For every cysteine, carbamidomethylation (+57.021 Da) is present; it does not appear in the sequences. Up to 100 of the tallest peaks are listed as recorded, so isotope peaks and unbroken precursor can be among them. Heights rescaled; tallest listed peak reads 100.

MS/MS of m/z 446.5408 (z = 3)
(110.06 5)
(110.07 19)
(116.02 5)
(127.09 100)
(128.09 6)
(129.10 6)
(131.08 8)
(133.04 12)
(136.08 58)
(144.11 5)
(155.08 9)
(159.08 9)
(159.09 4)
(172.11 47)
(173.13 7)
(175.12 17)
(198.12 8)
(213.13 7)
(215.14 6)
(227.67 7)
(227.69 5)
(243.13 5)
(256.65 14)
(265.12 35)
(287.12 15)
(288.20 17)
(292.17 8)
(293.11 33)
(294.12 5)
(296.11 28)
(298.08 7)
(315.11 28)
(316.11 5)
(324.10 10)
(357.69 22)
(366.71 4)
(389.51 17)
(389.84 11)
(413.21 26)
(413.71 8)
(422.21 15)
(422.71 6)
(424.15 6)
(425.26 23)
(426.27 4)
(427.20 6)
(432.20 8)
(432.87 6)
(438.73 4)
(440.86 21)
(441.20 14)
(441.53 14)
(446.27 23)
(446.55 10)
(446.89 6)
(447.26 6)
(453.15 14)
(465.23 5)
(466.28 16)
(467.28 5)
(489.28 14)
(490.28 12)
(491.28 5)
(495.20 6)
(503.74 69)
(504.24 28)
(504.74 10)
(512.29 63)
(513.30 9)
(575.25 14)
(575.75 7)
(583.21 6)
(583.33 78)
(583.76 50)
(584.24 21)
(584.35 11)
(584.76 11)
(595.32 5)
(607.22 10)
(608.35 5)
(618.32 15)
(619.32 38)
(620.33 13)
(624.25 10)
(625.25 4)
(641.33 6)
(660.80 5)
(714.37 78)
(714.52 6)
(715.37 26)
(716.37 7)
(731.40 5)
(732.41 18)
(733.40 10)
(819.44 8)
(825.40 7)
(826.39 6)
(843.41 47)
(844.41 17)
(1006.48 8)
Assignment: [+43.0058]-KCYEMASHLR, probability 0.45 or K[+43.0058]CYEMASHLR, probability 0.40
The site of the modification is ambiguous.
Assigned peaks under the best match: {"110.07": "immonium H", "131.08": "internal AS-CO", "133.04": "immonium C(cam)", "136.08": "immonium Y", "144.11": "a1", "159.08": "internal AS", "172.11": "b1", "175.12": "y1", "213.13": "y3 2+", "256.65": "y4 2+", "265.12": "internal YE-CO", "288.20": "y2", "292.17": "y5 2+", "293.11": "internal YE", "294.12": "internal YE M+1", "296.11": "internal CY-CO", "315.11": "b2-NH3", "316.11": "b2-NH3 M+1", "324.10": "internal CY", "357.69": "y6 2+", "389.51": "y9 3+", "389.84": "y9 3+ M+1", "413.21": "y7-H2O 2+", "413.71": "y7-H2O 2+ M+1", "422.21": "y7 2+", "422.71": "y7 2+ M+1", "424.15": "internal YEM", "425.26": "y3", "426.27": "y3 M+1", "440.86": "precursor-NH3 3+", "441.20": "precursor-NH3 3+ M+1", "441.53": "precursor-NH3 3+ M+2", "453.15": "internal CYE", "495.20": "b3", "503.74": "y8 2+", "504.24": "y8 2+ M+1", "504.74": "y8 2+ M+2", "512.29": "y4", "513.30": "y4 M+1", "575.25": "y9-NH3 2+", "575.75": "y9-NH3 2+ M+1", "583.33": "y5", "583.76": "y9 2+", "607.22": "b4-NH3", "624.25": "b4", "625.25": "b4 M+1", "714.37": "y6", "715.37": "y6 M+1", "716.37": "y6 M+2", "825.40": "y7-H2O", "826.39": "y7-NH3", "843.41": "y7", "844.41": "y7 M+1", "1006.48": "y8"}

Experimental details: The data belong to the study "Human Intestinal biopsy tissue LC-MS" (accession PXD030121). Species of origin: Homo sapiens. Conditions of this sample: material: colon biopsy tissue; clinical group: severe ulcerative colitis; treatment: none (no infliximab history). The digesting enzyme was trypsin. MS instrument: Orbitrap Exploris 480 | fragmentation: HCD.